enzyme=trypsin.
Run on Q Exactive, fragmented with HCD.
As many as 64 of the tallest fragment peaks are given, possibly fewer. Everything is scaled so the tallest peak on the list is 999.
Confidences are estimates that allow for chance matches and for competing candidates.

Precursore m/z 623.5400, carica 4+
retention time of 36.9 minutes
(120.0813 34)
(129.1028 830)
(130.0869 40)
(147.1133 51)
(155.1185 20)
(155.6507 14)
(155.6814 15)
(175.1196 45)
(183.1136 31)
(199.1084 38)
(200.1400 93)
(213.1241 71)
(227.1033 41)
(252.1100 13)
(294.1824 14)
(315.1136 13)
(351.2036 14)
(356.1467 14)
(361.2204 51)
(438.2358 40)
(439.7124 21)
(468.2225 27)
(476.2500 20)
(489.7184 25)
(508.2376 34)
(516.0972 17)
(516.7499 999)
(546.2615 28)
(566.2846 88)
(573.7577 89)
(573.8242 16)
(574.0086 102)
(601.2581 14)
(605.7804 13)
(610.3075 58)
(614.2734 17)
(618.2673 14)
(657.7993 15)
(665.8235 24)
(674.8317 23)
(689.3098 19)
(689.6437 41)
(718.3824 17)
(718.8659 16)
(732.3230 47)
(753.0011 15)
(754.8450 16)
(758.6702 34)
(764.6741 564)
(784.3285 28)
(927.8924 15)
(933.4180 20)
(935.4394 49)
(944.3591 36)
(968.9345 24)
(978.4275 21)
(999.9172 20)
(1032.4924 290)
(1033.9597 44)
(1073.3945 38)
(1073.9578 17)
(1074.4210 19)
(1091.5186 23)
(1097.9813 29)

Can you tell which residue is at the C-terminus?
Lysine, symbol K.

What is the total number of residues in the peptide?
A total of 21 residues.

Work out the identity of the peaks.
147.1133 (y1); 294.1824 (y2); 351.2036 (y3); 438.2358 (y4); 784.3285 (y7); 944.3591 (y8); 601.2581 (y10++); 657.7993 (y11++); 933.4180 (y15++); 968.9345 (y16++); 689.3098 (y17+++); 1097.9813 (y18++); 732.3230 (y18+++); 764.6741 (y19+++); 573.7577 (y19++++); 605.7804 (y20++++); 200.1400 (b2); 129.1028 (y1-H2O); 130.0869 (y1-NH3); 183.1136 (b2-NH3); 356.1467 (int PEE); 120.0813 (imm. F); 574.0086 (y19++++ isotope); 689.6437 (y17+++ isotope)

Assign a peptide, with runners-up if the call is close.
AKPEEAHREELKEC(+57.02)GC(+57.02)ESGFK, confident